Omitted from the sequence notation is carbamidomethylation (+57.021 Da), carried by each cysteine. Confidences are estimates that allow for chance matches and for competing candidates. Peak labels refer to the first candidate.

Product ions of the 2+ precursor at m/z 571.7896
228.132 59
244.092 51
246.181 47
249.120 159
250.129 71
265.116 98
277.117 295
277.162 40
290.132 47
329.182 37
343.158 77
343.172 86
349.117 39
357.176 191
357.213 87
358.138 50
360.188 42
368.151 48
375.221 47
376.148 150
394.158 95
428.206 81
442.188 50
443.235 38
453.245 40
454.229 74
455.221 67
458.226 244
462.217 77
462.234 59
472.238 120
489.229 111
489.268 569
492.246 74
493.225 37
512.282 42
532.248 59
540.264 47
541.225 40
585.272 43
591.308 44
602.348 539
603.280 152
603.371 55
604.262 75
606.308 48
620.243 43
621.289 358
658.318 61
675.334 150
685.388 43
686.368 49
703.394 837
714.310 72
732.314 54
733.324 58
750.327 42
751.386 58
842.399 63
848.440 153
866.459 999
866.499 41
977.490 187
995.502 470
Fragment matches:
228.132,int IN
244.092,int NE
246.181,y2
249.120,a2
265.116,int YT
277.117,b2
329.182,int TIN
343.158,int NEV
357.176,int INE
357.213,y3-H2O
375.221,y3
376.148,int EYT-H2O
394.158,int EYT
458.226,int TINE
472.238,y4-NH3
489.268,y4
492.246,int YTIN
541.225,b4
602.348,y5
685.388,y6-H2O
686.368,y6-NH3
703.394,y6
848.440,y7-H2O
866.459,y7
977.490,y8-H2O
995.502,y8
Peptide: FEYTINEVK
Probability: 99%
Modified residues: none | Calculated mass: 1141.5655 Da | Error: -0.8 ppm | Matched intensity: 69% | Bond coverage: 7 of 8 | Measured neutral mass: 1141.565 Da

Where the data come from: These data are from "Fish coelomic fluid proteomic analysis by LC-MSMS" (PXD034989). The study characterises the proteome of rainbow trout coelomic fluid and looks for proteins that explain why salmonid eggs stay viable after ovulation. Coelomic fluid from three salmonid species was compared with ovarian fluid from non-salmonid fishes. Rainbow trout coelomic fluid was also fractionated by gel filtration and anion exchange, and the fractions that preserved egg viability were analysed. Digestion was done with trypsin. What were the spectra measured on? timsTOF Pro.